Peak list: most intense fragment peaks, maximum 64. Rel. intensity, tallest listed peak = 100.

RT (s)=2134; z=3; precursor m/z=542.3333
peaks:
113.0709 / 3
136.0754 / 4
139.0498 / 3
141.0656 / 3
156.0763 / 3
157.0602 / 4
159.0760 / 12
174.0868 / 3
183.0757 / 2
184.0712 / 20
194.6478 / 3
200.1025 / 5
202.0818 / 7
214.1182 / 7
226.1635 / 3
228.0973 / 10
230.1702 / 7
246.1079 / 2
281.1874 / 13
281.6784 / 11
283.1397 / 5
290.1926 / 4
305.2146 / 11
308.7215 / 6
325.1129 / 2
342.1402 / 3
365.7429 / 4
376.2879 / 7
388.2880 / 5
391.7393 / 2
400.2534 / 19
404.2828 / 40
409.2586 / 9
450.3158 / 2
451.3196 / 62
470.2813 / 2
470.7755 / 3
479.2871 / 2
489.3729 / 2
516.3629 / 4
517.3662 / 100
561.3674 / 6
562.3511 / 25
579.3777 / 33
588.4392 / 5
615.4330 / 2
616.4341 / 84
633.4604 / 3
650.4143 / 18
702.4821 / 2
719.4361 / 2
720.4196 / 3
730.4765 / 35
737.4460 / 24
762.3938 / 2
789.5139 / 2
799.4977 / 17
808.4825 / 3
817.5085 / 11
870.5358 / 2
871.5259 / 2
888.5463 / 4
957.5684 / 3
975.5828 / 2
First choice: (tmtpro)-VLVNSASAQK(tmtpro) (secure)
Molecular formula: C59[13C]14H127N15[15N]4O21 | Cleavages seen: 9 of 9 | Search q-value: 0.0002 | Measured neutral mass: 1623.978 Da
Peak assignments:
ion	m/z
y1	451.32
y1^2	226.16
y2	579.38
y2^2	290.19
y3	650.41
y4	737.45
y5	808.48
b1	404.28
b2	517.37
b3	616.43
b4	730.48
b5	817.51
b6	888.55
b7	975.58
y2-H2O	561.37
y2-NH3	562.35
y2-NH3^2	281.68
y4-H2O	719.44
y4-NH3	720.42
b5-H2O	799.50
b6-H2O	870.54
b6-NH3	871.53
b7-H2O	957.57
a1	376.29
a2	489.37
a3	588.44
a4	702.48
a5	789.51
internal-SA-H2O	141.07
internal-SA	159.08
internal-NS-CO	174.09
internal-NS-H2O	184.07
internal-AQ	200.10
internal-NS	202.08
internal-VN	214.12
internal-SAS-H2O	228.10
internal-SAS	246.11
tag ion	305.21

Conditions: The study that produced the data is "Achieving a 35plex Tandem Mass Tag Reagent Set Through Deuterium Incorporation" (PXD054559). Species: Homo sapiens. Sample details: material: cells. The protease here was trypsin. Acquired with HCD fragmentation.